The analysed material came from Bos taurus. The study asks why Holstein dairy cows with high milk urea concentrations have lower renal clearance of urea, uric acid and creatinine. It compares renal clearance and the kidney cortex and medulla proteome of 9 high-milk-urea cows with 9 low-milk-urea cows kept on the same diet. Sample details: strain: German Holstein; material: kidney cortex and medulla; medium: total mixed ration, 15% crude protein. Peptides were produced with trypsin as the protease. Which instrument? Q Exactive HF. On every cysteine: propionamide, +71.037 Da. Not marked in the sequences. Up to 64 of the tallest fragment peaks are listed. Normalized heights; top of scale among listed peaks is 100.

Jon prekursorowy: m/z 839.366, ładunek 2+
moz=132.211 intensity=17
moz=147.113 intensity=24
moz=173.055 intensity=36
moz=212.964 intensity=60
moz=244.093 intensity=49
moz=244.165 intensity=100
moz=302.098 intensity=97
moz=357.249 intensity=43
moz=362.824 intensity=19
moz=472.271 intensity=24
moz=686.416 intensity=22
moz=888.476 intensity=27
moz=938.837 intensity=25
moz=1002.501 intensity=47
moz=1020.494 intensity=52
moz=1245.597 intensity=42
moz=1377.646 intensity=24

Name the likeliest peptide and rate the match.
1. DGEMDQNSDTLDLPK (very strong, 99%)

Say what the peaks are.
147.113 [y1]; 173.055 [b2]; 244.093 [DQ internal]; 244.165 [y2]; 302.098 [b3]; 357.249 [y3]; 472.271 [y4]; 686.416 [y6]; 888.476 [y8]; 1002.501 [y9]; 1245.597 [y11]

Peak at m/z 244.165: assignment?
m/z 244.165 corresponds to y2, i.e. the last 2 residues (PK), charge 1+.

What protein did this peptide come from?
ARVCF delta catenin family member (ARVCF, A0A3Q1LPQ8), residues 643 to 657.